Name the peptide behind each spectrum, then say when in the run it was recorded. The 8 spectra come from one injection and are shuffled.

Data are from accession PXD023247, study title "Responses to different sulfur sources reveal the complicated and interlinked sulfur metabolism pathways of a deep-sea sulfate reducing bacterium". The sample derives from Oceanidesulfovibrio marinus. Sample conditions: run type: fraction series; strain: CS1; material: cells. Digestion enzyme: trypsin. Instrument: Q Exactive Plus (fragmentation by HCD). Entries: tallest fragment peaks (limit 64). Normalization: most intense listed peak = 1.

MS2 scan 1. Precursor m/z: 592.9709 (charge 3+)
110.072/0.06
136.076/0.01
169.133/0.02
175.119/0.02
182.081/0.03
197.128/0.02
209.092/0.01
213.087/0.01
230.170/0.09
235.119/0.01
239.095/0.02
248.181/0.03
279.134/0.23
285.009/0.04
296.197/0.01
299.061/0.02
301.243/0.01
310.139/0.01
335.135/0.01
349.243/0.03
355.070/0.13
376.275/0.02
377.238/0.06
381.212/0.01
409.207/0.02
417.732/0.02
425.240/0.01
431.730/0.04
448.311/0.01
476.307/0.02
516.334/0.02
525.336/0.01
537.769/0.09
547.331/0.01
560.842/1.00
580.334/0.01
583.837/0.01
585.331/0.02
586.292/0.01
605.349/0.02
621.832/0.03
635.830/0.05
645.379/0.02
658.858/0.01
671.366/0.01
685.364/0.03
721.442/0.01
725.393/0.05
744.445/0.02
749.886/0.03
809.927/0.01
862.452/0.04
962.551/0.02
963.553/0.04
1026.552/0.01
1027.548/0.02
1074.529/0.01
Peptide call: (+229.16)-FPNHHPDPVVEPY
ID confidence: high, 99%
Fragment assignments:
- immonium H, 110.07
- immonium Y, 136.08
- y1, 182.08
- tag ion, 230.17
- y2, 279.13
- int PVV, 296.20
- int PDP, 310.14
- a1, 349.24
- b1, 377.24
- int PDPV, 409.21
- int PVVE, 425.24
- b5++, 431.73
- b7++, 537.77
- b8++, 586.29
- b9++, 635.83
- b10++, 685.36
- b4, 725.39
- b11++, 749.89
- b5, 862.45
- b7, 1074.53
tR = 28.4 min

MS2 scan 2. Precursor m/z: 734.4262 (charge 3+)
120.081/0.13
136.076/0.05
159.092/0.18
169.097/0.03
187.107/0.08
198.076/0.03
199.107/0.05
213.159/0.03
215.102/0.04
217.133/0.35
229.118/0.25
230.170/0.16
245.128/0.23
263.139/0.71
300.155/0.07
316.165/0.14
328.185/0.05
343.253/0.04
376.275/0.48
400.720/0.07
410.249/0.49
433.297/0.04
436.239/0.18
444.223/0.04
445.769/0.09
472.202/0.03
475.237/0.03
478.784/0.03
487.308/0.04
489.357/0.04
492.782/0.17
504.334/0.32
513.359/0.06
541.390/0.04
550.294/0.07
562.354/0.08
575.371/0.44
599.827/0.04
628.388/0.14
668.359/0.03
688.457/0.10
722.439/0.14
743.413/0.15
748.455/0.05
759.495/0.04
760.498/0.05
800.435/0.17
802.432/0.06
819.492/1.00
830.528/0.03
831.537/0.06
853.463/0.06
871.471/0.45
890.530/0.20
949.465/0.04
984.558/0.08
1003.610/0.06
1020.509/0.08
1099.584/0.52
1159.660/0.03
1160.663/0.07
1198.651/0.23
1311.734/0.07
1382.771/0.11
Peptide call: (+229.16)-LGLDN(+0.98)GAIDVLAPFAQK(+229.16)
ID confidence: high, 99%
Fragment assignments:
- immonium F, 120.08
- int AP, 169.10
- int DV-CO, 187.11
- int VL, 213.16
- int DV, 215.10
- int PF-CO, 217.13
- int LD, 229.12
- tag ion, 230.17
- int PF, 245.13
- int AID, 300.16
- int APF, 316.17
- int IDV, 328.19
- b1, 343.25
- y1, 376.28
- y5++, 410.25
- int PFAQ, 444.22
- y6++, 445.77
- y2-NH3, 487.31
- y2, 504.33
- b3, 513.36
- y3, 575.37
- b4, 628.39
- y4, 722.44
- b5, 743.41
- b6, 800.44
- y5, 819.49
- b7-H2O, 853.46
- b7, 871.47
- y6, 890.53
- b8, 984.56
- y7, 1003.61
- b9, 1099.58
- b10, 1198.65
- b11, 1311.73
- b12, 1382.77
tR = 57.0 min

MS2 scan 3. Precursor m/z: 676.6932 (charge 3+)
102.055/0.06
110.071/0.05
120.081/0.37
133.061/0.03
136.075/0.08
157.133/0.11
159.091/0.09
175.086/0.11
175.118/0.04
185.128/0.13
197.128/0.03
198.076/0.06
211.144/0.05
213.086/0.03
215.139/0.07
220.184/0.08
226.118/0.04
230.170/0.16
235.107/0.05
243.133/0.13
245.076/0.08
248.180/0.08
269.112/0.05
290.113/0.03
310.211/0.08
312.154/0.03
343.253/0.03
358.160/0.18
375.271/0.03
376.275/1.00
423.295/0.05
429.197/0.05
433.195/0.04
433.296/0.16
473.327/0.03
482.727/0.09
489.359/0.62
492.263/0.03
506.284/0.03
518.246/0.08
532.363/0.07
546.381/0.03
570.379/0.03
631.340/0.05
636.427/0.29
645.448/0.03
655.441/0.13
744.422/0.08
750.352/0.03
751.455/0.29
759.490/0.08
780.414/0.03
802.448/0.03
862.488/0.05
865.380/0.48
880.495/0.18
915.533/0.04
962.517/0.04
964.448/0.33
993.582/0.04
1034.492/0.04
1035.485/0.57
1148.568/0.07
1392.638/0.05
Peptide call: (+229.16)-LM(+31.99)EDDVALEDFLK(+229.16)
ID confidence: fairly high, 90%
Fragment assignments:
- immonium E, 102.06
- immonium F, 120.08
- int AL-CO, 157.13
- int AL, 185.13
- int LE-CO, 215.14
- tag ion, 230.17
- int LE, 243.13
- int ED, 245.08
- b1, 343.25
- int LED, 358.16
- y1, 376.28
- int ALED, 429.20
- y2, 489.36
- b2, 506.28
- y9-NH3++, 631.34
- y3, 636.43
- b4, 750.35
- y4, 751.46
- y5-H2O, 862.49
- b5, 865.38
- y5, 880.50
- b6, 964.45
- y6, 993.58
- b7, 1035.49
- b8, 1148.57
- b10, 1392.64
tR = 55.1 min

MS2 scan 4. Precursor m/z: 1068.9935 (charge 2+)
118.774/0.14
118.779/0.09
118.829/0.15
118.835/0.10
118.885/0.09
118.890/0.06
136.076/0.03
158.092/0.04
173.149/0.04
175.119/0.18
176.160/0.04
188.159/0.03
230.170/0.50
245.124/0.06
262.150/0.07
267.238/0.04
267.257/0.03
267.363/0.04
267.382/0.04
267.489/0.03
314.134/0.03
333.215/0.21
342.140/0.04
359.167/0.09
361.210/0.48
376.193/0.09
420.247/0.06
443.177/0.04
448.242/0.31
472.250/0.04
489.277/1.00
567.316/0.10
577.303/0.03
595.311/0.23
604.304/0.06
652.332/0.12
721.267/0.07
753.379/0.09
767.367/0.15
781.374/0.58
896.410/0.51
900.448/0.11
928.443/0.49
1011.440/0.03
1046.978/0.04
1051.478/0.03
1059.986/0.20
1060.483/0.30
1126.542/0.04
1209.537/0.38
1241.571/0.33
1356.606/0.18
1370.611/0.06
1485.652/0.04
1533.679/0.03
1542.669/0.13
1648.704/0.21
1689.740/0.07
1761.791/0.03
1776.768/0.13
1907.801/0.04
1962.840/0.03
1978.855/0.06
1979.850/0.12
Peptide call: (+229.16)-MSFGEFPTDEYDLNSR
ID confidence: high, 99%
Fragment assignments:
- immonium Y, 136.08
- y1-NH3, 158.09
- y1, 175.12
- tag ion, 230.17
- y2-NH3, 245.12
- y2, 262.15
- int PTD, 314.13
- a1, 333.22
- y3-NH3, 359.17
- b1, 361.21
- y3, 376.19
- a2, 420.25
- int PTDE, 443.18
- b2, 448.24
- y4-NH3, 472.25
- y4, 489.28
- a3, 567.32
- b3-H2O, 577.30
- b3, 595.31
- y5, 604.30
- b4, 652.33
- int PTDEYD, 721.27
- a5, 753.38
- y6, 767.37
- b5, 781.37
- y7, 896.41
- a6, 900.45
- b6, 928.44
- y8, 1011.44
- prec-H2O++, 1059.99
- prec-NH3++, 1060.48
- b8, 1126.54
- y10, 1209.54
- b9, 1241.57
- y11, 1356.61
- b10, 1370.61
- y12, 1485.65
- b11, 1533.68
- y13, 1542.67
- b12, 1648.70
- y14, 1689.74
- b13, 1761.79
- y15, 1776.77
tR = 45.2 min

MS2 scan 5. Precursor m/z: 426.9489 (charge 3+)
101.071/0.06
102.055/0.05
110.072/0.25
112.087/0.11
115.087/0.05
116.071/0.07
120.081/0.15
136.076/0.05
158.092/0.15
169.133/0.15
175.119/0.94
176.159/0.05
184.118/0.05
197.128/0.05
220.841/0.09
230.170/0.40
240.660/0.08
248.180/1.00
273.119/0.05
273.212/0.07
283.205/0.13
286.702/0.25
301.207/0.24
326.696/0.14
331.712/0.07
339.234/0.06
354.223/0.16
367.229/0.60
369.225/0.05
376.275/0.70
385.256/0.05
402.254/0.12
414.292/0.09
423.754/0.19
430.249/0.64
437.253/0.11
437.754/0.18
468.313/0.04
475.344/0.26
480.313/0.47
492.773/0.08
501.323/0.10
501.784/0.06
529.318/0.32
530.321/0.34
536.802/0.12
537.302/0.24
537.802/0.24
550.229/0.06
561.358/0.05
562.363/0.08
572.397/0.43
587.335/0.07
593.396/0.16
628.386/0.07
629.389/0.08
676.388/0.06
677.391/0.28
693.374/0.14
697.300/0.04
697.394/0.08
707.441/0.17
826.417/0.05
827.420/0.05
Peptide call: (+229.16)-HLLNPVK(+229.16)
ID confidence: high, 98%
Fragment assignments:
- immonium H, 110.07
- b1++, 184.12
- tag ion, 230.17
- b2++, 240.66
- y3++, 286.70
- a1, 339.23
- b4++, 354.22
- b1, 367.23
- y1, 376.28
- y2, 475.34
- b2, 480.31
- y3, 572.40
- b3, 593.40
- b4, 707.44
tR = 25.2 min

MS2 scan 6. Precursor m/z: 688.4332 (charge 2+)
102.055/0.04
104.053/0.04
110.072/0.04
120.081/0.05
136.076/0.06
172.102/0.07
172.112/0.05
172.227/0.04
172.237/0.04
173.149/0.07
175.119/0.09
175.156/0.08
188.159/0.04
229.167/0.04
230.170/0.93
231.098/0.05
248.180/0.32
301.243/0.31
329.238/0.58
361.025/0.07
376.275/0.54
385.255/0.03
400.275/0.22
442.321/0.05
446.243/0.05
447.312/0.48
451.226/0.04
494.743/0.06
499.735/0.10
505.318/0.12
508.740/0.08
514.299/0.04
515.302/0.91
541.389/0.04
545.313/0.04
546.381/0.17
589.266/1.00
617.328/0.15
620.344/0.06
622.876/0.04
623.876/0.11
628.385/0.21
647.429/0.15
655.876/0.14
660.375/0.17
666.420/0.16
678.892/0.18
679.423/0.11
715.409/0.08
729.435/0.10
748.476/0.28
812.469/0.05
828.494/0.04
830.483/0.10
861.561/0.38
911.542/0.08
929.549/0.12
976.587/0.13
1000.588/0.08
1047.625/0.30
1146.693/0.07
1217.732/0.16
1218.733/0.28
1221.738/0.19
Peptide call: (+229.16)-VADITTVAK(+229.16)
ID confidence: high, 99%
Fragment assignments:
- tag ion, 230.17
- a1, 301.24
- b1, 329.24
- y1, 376.28
- b2, 400.28
- y2, 447.31
- b3, 515.30
- y3, 546.38
- b4, 628.39
- y4, 647.43
- prec-H2O++, 679.42
- b5, 729.44
- y5, 748.48
- b6-H2O, 812.47
- b6, 830.48
- y6, 861.56
- b7-H2O, 911.54
- b7, 929.55
- y7, 976.59
- b8, 1000.59
- y8, 1047.63
tR = 33.4 min

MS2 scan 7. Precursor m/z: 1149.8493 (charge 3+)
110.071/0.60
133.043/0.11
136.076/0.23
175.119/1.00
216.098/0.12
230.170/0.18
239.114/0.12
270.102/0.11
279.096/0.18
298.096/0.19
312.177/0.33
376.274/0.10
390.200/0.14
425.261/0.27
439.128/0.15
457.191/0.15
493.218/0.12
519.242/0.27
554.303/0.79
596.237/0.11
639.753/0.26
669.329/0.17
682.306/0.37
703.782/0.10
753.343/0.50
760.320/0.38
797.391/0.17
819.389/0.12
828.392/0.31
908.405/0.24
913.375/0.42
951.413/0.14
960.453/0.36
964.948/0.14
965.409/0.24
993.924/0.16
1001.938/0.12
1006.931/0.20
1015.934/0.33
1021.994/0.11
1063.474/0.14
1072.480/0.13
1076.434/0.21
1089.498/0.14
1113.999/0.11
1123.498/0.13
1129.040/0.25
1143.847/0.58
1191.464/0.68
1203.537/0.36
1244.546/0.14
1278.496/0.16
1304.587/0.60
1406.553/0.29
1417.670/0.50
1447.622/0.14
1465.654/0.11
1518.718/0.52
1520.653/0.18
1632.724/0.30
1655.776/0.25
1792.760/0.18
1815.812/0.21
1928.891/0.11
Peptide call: (+229.16)-C(+57.02)EYAC(+57.02)YDSQLLC(+57.02)HTLTNEYQDELHR
ID confidence: high, 99%
Fragment assignments:
- immonium H, 110.07
- immonium C(cam), 133.04
- immonium Y, 136.08
- y1, 175.12
- int SQ, 216.10
- tag ion, 230.17
- int HT, 239.11
- int C(+57.02)H-CO, 270.10
- int YD, 279.10
- int C(+57.02)H, 298.10
- y2, 312.18
- b1, 390.20
- y3, 425.26
- int C(+57.02)YD, 439.13
- b2, 519.24
- y4, 554.30
- y5, 669.33
- b3, 682.31
- b4, 753.34
- y6, 797.39
- y13-H2O++, 819.39
- y13++, 828.39
- y14++, 908.41
- b5, 913.38
- y7, 960.45
- y15++, 964.95
- b13++, 965.41
- b14-H2O++, 1006.93
- b14++, 1015.93
- b15-H2O++, 1063.47
- b15++, 1072.48
- b6, 1076.43
- y8, 1089.50
- b16-H2O++, 1114.00
- y18++, 1129.04
- prec-H2O+++, 1143.85
- b7, 1191.46
- y9, 1203.54
- b18++, 1244.55
- b8, 1278.50
- y10, 1304.59
- b9, 1406.55
- y11, 1417.67
- b21++, 1447.62
- y12, 1518.72
- y24-H2O++, 1520.65
- b11, 1632.72
- y13, 1655.78
- b12, 1792.76
- y14, 1815.81
- y15, 1928.89
tR = 40.1 min

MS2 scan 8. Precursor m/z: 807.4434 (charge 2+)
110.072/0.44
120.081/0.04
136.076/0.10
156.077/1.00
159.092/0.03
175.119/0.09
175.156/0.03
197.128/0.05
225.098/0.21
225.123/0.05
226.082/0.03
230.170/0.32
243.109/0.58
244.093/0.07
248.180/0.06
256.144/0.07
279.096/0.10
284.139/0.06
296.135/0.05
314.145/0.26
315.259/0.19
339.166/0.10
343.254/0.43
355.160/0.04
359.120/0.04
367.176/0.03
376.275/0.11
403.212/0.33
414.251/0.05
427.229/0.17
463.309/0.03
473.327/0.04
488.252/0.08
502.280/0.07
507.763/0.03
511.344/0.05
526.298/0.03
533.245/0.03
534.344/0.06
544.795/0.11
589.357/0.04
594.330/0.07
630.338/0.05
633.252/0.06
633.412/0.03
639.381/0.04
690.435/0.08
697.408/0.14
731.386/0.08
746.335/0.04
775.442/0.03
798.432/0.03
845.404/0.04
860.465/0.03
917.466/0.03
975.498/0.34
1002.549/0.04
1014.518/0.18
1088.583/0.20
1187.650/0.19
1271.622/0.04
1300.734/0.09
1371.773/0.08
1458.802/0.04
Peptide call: (+229.16)-LPAGEYDLVLASH
ID confidence: high, 99%
Fragment assignments:
- immonium H, 110.07
- immonium Y, 136.08
- y1, 156.08
- y2-H2O, 225.10
- tag ion, 230.17
- y2, 243.11
- int YD, 279.10
- y3-H2O, 296.14
- y3, 314.15
- a1, 315.26
- b1, 343.25
- int PAGE, 355.16
- y4, 427.23
- b3, 511.34
- y5, 526.30
- int PAGEYD, 633.25
- y6, 639.38
- b5, 697.41
- prec-H2O++, 798.43
- b6, 860.47
- y8, 917.47
- b7, 975.50
- b8, 1088.58
- b9, 1187.65
- y12, 1271.62
- b10, 1300.73
- b11, 1371.77
- b12, 1458.80
tR = 45.9 min